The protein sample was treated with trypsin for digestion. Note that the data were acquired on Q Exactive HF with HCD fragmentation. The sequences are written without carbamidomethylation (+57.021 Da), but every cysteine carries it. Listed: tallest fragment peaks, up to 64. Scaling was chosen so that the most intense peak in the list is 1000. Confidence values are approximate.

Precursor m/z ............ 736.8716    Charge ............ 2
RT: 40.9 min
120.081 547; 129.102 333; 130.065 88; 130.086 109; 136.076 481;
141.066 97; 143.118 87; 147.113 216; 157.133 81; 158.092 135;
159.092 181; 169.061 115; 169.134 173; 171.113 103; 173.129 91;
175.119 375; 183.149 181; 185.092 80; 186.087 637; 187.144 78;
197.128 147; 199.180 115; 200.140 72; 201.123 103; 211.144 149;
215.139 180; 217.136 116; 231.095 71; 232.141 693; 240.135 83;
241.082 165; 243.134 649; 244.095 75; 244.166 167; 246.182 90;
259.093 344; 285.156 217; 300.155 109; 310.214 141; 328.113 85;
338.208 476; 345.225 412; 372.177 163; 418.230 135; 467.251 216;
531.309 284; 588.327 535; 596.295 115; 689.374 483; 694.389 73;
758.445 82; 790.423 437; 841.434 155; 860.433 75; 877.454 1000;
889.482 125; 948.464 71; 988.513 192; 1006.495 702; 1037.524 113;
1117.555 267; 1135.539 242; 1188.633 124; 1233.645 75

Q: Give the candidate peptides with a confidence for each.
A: (-17.03)-QLLEESTTGWIGR
How sure: 0.99

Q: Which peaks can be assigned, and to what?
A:
143.118 → IG-28 internal
158.092 → y1-17
159.092 → imm(W)
171.113 → IG internal
175.119 → y1
197.128 → a2
215.139 → LE-28 internal
232.141 → y2
241.082 → EE-18 internal
243.134 → LE internal
259.093 → EE internal
310.214 → a3
338.208 → b3
345.225 → y3
372.177 → LEE internal
467.251 → b4
531.309 → y4
588.327 → y5
596.295 → b5
689.374 → y6
790.423 → y7
860.433 → y8-17
877.454 → y8
1006.495 → y9
1135.539 → y10

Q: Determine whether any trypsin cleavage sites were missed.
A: Zero.

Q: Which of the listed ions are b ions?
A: b3, b4 and b5.